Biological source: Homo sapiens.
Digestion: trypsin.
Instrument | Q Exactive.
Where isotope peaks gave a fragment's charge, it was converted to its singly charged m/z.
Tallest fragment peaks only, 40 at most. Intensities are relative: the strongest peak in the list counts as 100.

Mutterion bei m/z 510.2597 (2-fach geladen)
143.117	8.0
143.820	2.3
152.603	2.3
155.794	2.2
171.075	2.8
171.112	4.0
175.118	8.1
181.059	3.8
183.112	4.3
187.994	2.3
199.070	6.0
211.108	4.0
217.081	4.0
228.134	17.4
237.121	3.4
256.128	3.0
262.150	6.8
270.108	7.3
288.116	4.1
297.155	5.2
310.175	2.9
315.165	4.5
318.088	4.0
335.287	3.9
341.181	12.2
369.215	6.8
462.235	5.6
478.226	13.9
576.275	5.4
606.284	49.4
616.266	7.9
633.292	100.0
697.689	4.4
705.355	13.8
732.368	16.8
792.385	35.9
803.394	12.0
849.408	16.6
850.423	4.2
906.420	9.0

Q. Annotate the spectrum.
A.
175.118	y1
211.108	b2-NH3
228.134	b2
297.155	b3-H2O
315.165	b3
478.226	y4
606.284	y5
705.355	y6
792.385	y7
906.420	y8

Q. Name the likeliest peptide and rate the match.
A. LNSVQSSER (firm, 99%)

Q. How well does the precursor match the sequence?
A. The error is +0.5 ppm relative to the theoretical m/z of 510.2594.